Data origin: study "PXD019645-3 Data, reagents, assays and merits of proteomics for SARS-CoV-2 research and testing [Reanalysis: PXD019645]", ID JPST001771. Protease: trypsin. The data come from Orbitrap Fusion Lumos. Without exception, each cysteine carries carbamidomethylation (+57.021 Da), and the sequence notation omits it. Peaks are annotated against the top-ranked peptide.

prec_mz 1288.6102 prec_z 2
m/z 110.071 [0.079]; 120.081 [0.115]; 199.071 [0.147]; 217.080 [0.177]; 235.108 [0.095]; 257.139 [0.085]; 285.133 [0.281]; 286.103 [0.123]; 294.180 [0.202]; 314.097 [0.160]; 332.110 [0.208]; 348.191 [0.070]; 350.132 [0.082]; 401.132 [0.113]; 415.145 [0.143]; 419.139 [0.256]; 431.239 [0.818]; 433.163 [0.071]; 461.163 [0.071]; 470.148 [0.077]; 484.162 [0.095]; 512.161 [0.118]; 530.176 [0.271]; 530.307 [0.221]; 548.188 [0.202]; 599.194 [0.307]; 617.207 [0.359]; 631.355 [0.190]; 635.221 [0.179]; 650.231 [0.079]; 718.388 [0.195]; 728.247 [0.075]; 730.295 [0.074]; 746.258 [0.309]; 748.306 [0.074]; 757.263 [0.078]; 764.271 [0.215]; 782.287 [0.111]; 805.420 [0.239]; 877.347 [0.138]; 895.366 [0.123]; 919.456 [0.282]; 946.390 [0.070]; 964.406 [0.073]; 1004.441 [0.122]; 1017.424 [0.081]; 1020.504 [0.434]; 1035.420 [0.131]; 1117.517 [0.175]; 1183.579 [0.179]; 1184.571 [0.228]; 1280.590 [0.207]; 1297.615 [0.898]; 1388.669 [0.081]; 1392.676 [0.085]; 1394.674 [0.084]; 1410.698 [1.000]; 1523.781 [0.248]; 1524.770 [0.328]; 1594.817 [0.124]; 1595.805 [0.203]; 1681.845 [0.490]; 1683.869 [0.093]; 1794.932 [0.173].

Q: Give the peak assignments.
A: 110.071 = imm H | 120.081 = imm F | 199.071 = b2-H2O | 217.080 = b2 | 235.108 = internal SF | 257.139 = internal HF-CO | 285.133 = internal HF | 286.103 = b3-H2O | 294.180 = y2 | 314.097 = internal SED-H2O | 332.110 = internal SED | 348.191 = internal SFL | 350.132 = internal DSF | 415.145 = b4-H2O | 419.139 = internal SSED | 431.239 = y3 | 530.176 = b5-H2O | 530.307 = y4 | 548.188 = b5 | 617.207 = b6-H2O | 631.355 = y5 | 635.221 = b6 | 718.388 = y6 | 764.271 = b7-H2O | 782.287 = b7 | 805.420 = y7 | 877.347 = b8-H2O | 895.366 = b8 | 919.456 = y8 | 1020.504 = y9 | 1035.420 = b10-H2O | 1183.579 = y10 | 1280.590 = y11-NH3 | 1297.615 = y11 | 1392.676 = y12-H2O | 1410.698 = y12 | 1523.781 = y13 | 1594.817 = y14 | 1681.845 = y15 | 1794.932 = y16

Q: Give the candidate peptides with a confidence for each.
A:
* ESSEDSFLSAIINYTNSSTVHFK	very high, 99%

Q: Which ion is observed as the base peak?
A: At m/z 1410.698 the ion is y12, which denotes the last 12 residues (INYTNSSTVHFK), charge 1+.

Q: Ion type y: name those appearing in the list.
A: y2, y3, y4, y5, y6, y7, y8, y9, y10, y11, y12, y13, y14, y15 and y16.

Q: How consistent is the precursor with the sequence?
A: The m/z should be 1288.6112 in theory, so the error is -0.8 ppm.

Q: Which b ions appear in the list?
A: b2, b5, b6, b7 and b8.